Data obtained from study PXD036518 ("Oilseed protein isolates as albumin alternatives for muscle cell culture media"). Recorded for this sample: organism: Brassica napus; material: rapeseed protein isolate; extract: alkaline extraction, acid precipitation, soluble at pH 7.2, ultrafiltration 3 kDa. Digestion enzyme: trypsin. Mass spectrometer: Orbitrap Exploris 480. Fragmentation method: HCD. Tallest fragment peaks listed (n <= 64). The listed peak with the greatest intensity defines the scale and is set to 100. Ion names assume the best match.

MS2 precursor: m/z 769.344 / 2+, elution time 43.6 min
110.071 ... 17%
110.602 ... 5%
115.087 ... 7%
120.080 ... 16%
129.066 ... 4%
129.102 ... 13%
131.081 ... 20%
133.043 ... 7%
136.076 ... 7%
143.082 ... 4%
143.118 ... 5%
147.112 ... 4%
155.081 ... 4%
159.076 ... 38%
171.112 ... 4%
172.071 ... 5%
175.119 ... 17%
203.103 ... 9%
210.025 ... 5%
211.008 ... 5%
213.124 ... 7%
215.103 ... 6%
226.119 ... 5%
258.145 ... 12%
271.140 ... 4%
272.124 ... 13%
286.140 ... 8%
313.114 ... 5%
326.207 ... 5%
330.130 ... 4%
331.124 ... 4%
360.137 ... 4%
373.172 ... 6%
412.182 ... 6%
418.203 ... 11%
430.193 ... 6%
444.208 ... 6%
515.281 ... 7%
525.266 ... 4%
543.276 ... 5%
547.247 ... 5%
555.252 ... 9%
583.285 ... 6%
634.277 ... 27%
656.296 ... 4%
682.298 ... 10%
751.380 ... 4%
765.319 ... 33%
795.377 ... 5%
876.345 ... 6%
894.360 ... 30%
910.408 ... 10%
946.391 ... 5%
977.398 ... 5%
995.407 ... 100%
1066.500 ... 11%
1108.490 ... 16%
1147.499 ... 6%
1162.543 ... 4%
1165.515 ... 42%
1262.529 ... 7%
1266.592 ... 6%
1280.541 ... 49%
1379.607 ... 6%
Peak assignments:
mz,ion
175.119,y1 +R
418.203,y3 +NE
547.247,y4 +E
634.277,y5 +S
765.319,y6 +M
894.360,y7 +E
995.407,y8 +T
1108.490,y9 +L
1165.515,y10 +G
1280.541,y11 +D
1379.607,y12 +V
159.076,b2 +SA
258.145,b3 +V
373.172,b4 +D
430.193,b5 +G
543.276,b6 +L
876.345,y7-H2O
977.398,y8-H2O
1147.499,y10-H2O
1262.529,y11-H2O
412.182,b5-H2O
525.266,b6-H2O
131.081,a2
515.281,a6
143.118,int. AV-CO
171.112,int. AV
215.103,int. VD
272.124,int. VDG
286.140,int. AVD
313.114,int. SEN-H2O
331.124,int. SEN
Candidate: SAVDGLTEMSENER 99%
Mods: none; Bond coverage: 11 of 13; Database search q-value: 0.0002; Order taken from the database: S1-A2, N12-E13